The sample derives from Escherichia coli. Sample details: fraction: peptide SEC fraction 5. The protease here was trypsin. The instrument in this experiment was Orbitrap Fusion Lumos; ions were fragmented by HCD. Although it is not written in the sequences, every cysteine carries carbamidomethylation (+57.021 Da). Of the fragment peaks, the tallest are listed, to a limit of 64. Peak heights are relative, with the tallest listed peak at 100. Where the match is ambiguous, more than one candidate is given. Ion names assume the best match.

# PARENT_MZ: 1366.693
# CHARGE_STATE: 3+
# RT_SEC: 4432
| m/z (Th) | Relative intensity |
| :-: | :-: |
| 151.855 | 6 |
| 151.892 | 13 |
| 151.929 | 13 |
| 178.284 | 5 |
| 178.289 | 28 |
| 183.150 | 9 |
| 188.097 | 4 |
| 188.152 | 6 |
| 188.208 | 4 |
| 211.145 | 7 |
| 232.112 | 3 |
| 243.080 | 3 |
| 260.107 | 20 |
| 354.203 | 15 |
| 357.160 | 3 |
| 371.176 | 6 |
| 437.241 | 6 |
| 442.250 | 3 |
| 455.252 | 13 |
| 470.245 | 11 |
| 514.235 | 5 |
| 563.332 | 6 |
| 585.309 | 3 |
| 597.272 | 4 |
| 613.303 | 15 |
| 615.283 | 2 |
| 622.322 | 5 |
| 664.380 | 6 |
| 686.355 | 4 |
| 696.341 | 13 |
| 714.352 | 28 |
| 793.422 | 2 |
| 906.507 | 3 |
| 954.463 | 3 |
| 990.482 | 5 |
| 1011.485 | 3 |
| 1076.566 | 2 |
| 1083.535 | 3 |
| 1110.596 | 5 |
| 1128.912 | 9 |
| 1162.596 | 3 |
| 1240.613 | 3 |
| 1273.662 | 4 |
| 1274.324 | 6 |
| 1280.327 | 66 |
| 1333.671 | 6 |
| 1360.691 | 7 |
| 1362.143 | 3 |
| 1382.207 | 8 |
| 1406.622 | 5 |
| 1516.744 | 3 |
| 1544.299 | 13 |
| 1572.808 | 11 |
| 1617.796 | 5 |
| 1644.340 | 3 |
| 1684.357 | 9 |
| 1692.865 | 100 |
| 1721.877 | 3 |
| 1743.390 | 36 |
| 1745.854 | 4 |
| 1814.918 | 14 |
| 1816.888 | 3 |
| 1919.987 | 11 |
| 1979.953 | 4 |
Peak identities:
| m/z | ion |
|---|---|
| 563.33 | y4+ |
| 664.38 | y5+ +T |
| 793.42 | y6+ +E |
| 906.51 | y7+ +L |
| 1110.60 | y9+ +GF |
| 1273.66 | y10+ +Y |
| 1516.74 | y12+ +NE |
| 1617.80 | y13+ +T |
| 1745.85 | y14+ +Q |
| 1816.89 | y15+ +A |
| 1979.95 | y16+ +Y |
| 990.48 | y16++ |
| 1083.54 | y18++ +SV |
| 1240.61 | y21++ +NSL |
| 1382.21 | y24++ +GLI |
| 1544.30 | y27++ +PNI |
| 1572.81 | y28++ +G |
| 1644.34 | y29++ +E(+14.02) |
| 1692.87 | y30++ +P |
| 1743.39 | y31++ +T |
| 1814.92 | y32++ +E(+14.02) |
| 1919.99 | y34++ +PI |
| 1280.33 | y34+++ |
| 1333.67 | y35+++ +C |
| 260.11 | b2+ +VC |
| 357.16 | b3+ +P |
| 470.25 | b4+ +I |
| 613.30 | b5+ +E(+14.02) |
| 714.35 | b6+ +T |
| 954.46 | b8+ +PE(+14.02) |
| 1011.49 | b9+ +G |
| 1684.36 | y30-NH3++ |
| 696.34 | b6-H2O+ |
| 232.11 | a2+ |
| 442.25 | a4+ |
| 585.31 | a5+ |
| 686.36 | a6+ |
| 1360.69 | parent-H2O+++ |
| 183.15 | internal PI-CO |
| 211.15 | internal PI |
| 354.20 | internal PIE(+14.02) |
| 371.18 | internal CPI |
| 455.25 | internal PIE(+14.02)T |
| 514.24 | internal CPIE(+14.02) |
| 622.32 | internal PE(+14.02)GPNI |
Best candidate: VCPIE(+14.02)TPE(+14.02)GPNIGLINSLSVYAQTNEYGFLETPYRK (90%)
Modifications: methylation on E5 and methylation on E8
Formula: C185H285N45O58S
Calculated mass: 4097.0456 Da
Intensity explained: 80%
From protein: DNA-directed RNA polymerase subunit beta (rpoB, P0A8V4)
Protein positions: 558-593